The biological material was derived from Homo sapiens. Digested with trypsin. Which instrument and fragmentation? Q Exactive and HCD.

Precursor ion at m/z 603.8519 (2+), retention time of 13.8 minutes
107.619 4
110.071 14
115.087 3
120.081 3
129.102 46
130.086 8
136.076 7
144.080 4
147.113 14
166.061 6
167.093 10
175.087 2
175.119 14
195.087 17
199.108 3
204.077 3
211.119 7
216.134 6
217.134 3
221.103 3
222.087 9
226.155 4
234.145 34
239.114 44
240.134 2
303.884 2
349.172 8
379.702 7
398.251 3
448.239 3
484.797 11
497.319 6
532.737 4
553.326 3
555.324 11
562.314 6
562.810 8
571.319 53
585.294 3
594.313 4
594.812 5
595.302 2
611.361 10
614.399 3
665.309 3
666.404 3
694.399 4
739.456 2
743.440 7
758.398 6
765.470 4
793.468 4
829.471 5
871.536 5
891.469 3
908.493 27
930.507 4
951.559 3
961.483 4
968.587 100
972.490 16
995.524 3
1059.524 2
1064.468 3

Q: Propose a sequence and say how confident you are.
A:
  THPKEVNILR	99%

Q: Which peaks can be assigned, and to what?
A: 175.119: y1 | 614.399: y5 | 743.440: y6 | 871.536: y7 | 968.587: y8 | 484.797: y8^2 | 553.326: y9^2 | 239.114: b2 | 497.319: y4-H2O | 951.559: y8-NH3 | 221.103: b2-H2O | 211.119: a2 | 110.071: Imm-H

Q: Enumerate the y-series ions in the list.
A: y1, y5, y6, y7, y8 and y9.

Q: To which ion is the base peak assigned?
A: Peak at m/z 968.587, assigned y8: the last 8 residues (PKEVNILR), charge 1+.